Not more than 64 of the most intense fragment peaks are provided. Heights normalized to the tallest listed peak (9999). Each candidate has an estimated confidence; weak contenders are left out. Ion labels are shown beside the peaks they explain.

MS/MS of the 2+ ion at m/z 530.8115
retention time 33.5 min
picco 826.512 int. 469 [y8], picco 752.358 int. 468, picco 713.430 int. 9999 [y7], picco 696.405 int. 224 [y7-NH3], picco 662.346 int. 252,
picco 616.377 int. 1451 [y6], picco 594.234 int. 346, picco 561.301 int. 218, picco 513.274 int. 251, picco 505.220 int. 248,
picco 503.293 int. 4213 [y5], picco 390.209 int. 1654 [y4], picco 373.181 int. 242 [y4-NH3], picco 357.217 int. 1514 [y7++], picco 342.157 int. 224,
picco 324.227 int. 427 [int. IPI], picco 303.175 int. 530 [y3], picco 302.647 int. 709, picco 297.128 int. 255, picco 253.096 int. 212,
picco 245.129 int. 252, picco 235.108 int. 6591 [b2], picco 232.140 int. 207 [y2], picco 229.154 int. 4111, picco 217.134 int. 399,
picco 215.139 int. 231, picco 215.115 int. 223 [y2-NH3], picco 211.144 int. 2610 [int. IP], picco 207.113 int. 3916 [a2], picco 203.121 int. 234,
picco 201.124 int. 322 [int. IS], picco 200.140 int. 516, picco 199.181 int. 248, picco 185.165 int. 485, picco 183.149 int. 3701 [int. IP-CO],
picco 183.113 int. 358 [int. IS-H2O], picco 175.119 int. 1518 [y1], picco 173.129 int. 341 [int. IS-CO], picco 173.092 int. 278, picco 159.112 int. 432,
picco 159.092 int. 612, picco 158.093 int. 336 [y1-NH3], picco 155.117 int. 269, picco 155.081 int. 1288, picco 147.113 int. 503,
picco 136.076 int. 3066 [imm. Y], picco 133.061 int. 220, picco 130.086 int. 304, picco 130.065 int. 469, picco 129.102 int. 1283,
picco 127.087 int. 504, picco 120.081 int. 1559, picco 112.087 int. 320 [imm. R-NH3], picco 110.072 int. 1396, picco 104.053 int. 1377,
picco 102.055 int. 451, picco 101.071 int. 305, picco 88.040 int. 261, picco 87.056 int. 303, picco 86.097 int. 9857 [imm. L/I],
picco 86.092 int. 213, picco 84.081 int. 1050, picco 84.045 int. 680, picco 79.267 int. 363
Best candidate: YAIPIISAGR
Match probability: 99%
Modified residues: none
Formula: C49H81N13O13
Calculated mass: 1059.6077 Da
Precursor mass error: +0.7 ppm
Backbone bonds with an ion: 8 of 9
Measured neutral mass: 1059.608 Da

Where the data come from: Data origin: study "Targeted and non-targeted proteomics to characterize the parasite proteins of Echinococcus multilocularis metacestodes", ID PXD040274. The sample is from Echinococcus multilocularis. Experimental condition: material: metacestode vesicle tissue; method: nanoLC C18, Q Exactive, data-dependent label-free. Protein cleavage by trypsin. MS/MS fragmentation: HCD.